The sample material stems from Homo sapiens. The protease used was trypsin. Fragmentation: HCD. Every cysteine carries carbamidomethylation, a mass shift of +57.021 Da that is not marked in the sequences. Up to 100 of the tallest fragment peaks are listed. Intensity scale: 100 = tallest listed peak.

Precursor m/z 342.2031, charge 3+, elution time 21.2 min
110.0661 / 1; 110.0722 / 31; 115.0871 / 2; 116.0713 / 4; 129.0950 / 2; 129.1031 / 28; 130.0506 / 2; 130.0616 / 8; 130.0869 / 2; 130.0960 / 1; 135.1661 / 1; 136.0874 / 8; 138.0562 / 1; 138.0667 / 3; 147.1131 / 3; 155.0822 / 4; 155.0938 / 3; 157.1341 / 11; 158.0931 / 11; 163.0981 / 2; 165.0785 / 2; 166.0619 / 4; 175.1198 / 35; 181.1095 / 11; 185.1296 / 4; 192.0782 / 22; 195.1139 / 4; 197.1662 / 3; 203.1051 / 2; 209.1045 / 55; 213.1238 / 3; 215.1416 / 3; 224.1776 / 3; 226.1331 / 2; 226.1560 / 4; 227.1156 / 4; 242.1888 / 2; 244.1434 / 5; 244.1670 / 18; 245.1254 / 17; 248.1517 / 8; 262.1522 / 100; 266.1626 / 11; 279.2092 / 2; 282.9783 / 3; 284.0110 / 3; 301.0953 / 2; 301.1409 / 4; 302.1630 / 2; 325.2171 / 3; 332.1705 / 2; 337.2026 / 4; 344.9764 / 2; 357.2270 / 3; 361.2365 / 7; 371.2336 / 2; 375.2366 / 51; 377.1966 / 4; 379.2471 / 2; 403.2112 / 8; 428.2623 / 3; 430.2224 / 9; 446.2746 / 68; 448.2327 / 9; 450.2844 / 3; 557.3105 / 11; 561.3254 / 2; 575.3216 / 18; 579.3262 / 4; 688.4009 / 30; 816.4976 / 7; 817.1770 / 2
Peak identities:
ion	m/z
y(1) +R	175.1198
y(2) +S	262.1522
y(3) +I	375.2366
y(4) +A	446.2746
y(5) +E	575.3216
y(6) +L	688.4009
y(7) +K	816.4976
b(2) +AH	209.1045
b(3) +K	337.2026
b(4) +L	450.2844
b(5) +E	579.3262
y(1)-NH3	158.0931
y(2)-H2O	244.1434
y(2)-NH3	245.1254
y(3)-H2O	357.2270
y(4)-H2O	428.2623
y(5)-H2O	557.3105
a(2)	181.1095
int AI-CO	157.1341
int AI	185.1296
int KL	242.1888
int HK	266.1626
int KLE	371.2336
int HKL	379.2471
imm. H	110.0722
Rank 1: AHKLEAISR (prob. 99%)
Mods: none; Mass error: +4.8 ppm; Explained intensity: 69%; Bond coverage: 7 of 8; Observed mass: 1023.587 Da